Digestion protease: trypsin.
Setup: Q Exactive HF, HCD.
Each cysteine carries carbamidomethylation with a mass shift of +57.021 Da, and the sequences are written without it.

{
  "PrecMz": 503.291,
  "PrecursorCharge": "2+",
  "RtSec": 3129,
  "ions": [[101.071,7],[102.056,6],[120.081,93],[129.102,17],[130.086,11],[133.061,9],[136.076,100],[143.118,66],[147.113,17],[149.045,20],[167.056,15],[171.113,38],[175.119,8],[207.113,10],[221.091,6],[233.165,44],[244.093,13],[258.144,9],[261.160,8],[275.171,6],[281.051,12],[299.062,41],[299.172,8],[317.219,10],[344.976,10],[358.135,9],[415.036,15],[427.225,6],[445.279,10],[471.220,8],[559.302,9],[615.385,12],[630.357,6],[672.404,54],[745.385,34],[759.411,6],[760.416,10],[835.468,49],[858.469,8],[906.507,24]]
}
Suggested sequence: VAYGGIQAVK
Probability: 99%
Mods: none | Explained intensity: 50% | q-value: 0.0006 | Residues whose order the peaks leave open: G5-I6, A8-V9
Marked peaks: immonium Q 101.071; y1-H2O 129.102; y1-NH3 130.086; immonium Y 136.076; a2 143.118; y1 147.113; b2 171.113; int. YG 221.091; int. GIQ 299.172; y3 317.219; y4 445.279; y6 615.385; y7 672.404; y8 835.468; y9 906.507